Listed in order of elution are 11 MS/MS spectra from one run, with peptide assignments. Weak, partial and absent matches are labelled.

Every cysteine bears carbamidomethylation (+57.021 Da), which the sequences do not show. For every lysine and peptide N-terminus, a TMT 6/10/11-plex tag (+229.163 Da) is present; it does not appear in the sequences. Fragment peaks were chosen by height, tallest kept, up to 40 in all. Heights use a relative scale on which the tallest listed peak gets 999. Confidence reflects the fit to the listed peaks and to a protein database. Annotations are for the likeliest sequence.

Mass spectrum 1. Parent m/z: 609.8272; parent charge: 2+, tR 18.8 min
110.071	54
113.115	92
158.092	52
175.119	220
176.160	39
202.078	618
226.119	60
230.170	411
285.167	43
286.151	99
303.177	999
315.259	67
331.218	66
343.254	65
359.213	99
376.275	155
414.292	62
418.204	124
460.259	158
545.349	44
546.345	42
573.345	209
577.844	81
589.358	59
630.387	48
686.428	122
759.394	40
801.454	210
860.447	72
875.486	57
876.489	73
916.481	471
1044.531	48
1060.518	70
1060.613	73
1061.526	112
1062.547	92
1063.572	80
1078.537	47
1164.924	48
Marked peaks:
175.119  y1
303.177  y2
418.204  y3
759.394  y6
860.447  y7
359.213  b1
460.259  b2
573.345  b3
686.428  b4
801.454  b5
916.481  b6
1044.531  b7
158.092  y1-17
285.167  y2-18
286.151  y2-17
331.218  a1
545.349  a3
230.170  intact tag
Peptide matches:
1. ETIIDDQR	95%
Mods: only the fixed ones

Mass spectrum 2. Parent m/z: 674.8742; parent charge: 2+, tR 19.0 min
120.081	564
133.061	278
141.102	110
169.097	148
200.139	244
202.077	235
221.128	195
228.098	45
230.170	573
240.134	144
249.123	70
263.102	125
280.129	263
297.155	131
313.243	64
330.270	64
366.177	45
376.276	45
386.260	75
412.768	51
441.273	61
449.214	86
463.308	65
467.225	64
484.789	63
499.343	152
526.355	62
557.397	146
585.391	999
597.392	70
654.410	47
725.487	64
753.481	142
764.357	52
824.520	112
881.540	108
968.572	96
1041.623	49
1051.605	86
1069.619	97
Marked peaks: nothing assigned
Peptide matches: unidentified

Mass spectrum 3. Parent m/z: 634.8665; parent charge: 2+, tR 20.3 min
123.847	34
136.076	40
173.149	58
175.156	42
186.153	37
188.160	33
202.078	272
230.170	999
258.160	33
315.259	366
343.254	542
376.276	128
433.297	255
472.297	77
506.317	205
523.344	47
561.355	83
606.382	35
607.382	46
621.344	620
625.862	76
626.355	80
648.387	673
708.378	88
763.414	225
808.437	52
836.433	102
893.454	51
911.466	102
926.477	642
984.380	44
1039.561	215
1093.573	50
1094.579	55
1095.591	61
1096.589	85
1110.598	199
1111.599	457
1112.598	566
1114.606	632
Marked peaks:
376.276  y1
433.297  y2
561.355  y3
648.387  y4
763.414  y5
926.477  y6
343.254  b1
506.317  b2
621.344  b3
708.378  b4
836.433  b5
893.454  b6
315.259  a1
808.437  a5
625.862  parent-18^2
626.355  parent-17^2
136.076  imm Y
230.170  intact tag
Peptide matches:
1. IYDSQGK	95%
Mods: only the fixed ones

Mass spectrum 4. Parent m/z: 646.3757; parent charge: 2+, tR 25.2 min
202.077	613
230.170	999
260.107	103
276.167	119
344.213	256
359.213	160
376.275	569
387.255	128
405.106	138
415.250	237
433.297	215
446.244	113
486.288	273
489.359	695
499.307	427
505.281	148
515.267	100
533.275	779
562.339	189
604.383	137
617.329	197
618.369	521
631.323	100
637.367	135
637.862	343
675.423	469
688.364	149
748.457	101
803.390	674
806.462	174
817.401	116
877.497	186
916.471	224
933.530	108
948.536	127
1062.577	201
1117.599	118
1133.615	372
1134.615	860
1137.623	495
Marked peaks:
376.275  y1
489.359  y2
604.383  y3
675.423  y4
806.462  y5
877.497  y6
948.536  y7
344.213  b1
415.250  b2
486.288  b3
617.329  b4
688.364  b5
803.390  b6
916.471  b7
387.255  a2
637.367  parent-18^2
637.862  parent-17^2
230.170  intact tag
Peptide matches:
1. NAAMADIK	99%
Mods: only the fixed ones

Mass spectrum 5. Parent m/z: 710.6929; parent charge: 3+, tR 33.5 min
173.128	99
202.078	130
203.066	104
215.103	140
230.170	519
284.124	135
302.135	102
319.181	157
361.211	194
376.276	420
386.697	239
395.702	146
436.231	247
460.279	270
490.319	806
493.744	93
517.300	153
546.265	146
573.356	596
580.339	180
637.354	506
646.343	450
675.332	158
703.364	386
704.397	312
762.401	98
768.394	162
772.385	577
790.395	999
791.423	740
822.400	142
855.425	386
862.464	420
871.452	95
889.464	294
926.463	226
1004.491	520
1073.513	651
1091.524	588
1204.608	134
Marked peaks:
376.276  y1
490.319  y2
637.354  y3
319.181  y3^2
768.394  y4
855.425  y5
926.463  y6
361.211  b1
460.279  b2
517.300  b3
646.343  b4
703.364  b5
790.395  b6
889.464  b7
1004.491  b8
1091.524  b9
1204.608  b10
573.356  y3-64
704.397  y4-64
791.423  y5-64
862.464  y6-64
772.385  b6-18
871.452  b7-18
1073.513  b9-18
762.401  a6
203.066  internal DS
215.103  internal VD
284.124  internal SVD-18
302.135  internal SVD
230.170  intact tag
Peptide matches:
1. MVGEGSVDSLASMM(+15.99)NK	98%
Mods: oxidation on M14

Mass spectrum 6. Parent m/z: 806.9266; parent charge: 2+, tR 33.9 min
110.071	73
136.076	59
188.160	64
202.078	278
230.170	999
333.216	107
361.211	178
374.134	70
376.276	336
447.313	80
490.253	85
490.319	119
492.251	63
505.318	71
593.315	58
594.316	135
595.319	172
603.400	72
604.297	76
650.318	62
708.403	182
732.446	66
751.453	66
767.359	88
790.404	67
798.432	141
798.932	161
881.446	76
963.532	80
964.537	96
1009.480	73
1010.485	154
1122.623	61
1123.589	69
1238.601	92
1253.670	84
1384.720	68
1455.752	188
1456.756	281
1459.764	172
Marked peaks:
376.276  y1
505.318  y2
751.453  y4
963.532  y6
361.211  b1
492.251  b2
650.318  b4
333.216  a1
230.170  intact tag
964.537  y6 iso1
Peptide matches:
1. MMGTPDFVEK	95%
Mods: only the fixed ones

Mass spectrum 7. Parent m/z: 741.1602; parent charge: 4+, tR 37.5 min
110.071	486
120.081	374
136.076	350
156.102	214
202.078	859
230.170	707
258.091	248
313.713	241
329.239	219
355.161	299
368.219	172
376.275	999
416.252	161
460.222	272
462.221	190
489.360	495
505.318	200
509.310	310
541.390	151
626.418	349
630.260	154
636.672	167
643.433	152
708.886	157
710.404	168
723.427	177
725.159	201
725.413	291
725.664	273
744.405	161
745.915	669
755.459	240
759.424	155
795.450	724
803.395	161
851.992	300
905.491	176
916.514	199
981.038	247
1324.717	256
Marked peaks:
376.275  y1
489.360  y2
626.418  y3
313.713  y3^2
755.459  y4
710.404  b8^2
745.915  b9^2
795.450  b10^2
851.992  b11^2
916.514  b12^2
981.038  b13^2
725.159  parent-64^4
110.071  imm H
136.076  imm Y
230.170  intact tag
725.413  parent-64^4 iso1
725.664  parent-64^4 iso2
Peptide matches:
1. IEKPENSYAVLEEM(+15.99)VEHIK	99%
Mods: oxidation on M14

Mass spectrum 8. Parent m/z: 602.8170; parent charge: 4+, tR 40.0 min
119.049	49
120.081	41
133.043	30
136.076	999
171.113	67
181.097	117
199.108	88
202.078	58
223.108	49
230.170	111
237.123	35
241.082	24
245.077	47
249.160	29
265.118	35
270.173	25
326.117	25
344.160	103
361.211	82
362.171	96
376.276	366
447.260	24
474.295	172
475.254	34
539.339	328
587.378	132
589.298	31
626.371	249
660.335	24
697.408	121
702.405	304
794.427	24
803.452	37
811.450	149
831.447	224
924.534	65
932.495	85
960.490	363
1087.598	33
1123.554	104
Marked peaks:
376.276  y1
539.339  y2
270.173  y2^2
626.371  y3
697.408  y4
811.450  y5
924.534  y6
1087.598  y7
361.211  b1
474.295  b2
587.378  b3
702.405  b4
831.447  b5
960.490  b6
1123.554  b7
794.427  y5-17
803.452  a5
932.495  a6
171.113  internal PT-28
181.097  internal PT-18
199.108  internal PT
237.123  internal TY-28
245.077  internal DE
265.118  internal TY
344.160  internal YPT-18
362.171  internal YPT
475.254  internal PTYL
589.298  internal PTYLN
660.335  internal PTYLNA
136.076  imm Y
230.170  intact tag
Peptide matches:
1. MLLDEEYPTYLNASYK	99%
Mods: only the fixed ones

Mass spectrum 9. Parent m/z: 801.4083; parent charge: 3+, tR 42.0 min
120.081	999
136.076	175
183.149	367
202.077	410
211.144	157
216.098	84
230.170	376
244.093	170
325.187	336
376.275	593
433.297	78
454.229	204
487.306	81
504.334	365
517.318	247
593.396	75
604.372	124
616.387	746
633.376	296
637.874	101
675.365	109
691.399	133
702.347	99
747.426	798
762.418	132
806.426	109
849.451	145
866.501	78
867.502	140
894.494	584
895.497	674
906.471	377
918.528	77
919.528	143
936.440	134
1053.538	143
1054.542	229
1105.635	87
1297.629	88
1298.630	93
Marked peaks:
376.275  y1
604.372  y3
691.399  y4
806.426  y5
936.440  b6
120.081  imm F
136.076  imm Y
230.170  intact tag
Peptide matches:
1. SDFGWNYGVELVDSPMK	80%

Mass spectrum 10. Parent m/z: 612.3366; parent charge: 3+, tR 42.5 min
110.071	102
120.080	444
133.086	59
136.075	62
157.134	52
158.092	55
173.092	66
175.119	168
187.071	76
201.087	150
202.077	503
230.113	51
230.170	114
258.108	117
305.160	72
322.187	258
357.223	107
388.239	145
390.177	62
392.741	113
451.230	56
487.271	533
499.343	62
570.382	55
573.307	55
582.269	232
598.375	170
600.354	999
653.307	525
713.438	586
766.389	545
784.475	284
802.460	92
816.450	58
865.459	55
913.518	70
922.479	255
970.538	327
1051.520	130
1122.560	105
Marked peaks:
175.119  y1
322.187  y2
451.230  y3
582.269  y4
653.307  y5
766.389  y6
865.459  y7
922.479  y8
1051.520  y9
1122.560  y10
487.271  b3
600.354  b4
713.438  b5
784.475  b6
913.518  b7
970.538  b8
158.092  y1-17
305.160  y2-17
173.092  internal AE-28
187.071  internal AD
201.087  internal AE
258.108  internal AEG
120.080  imm F
230.170  intact tag
Peptide matches:
1. AADLIAEGVIAMEFR	99%
Mods: only the fixed ones

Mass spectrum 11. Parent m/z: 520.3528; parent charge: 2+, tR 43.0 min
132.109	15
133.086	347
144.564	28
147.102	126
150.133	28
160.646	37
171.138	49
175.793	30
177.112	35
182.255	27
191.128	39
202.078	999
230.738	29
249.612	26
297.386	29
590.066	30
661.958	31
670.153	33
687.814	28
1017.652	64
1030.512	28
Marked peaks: nothing assigned
Peptide matches: no reliable match

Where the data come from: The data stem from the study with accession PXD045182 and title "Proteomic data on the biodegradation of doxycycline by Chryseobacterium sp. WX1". The sample was prepared from Chryseobacterium sp. P567. Experimental condition: strain: WX1; material: cells; time: 24 h; medium: doxycycline degradation medium. Proteins were proteolysed with trypsin. Instrument used: Orbitrap Exploris 480. Fragmentation used: HCD.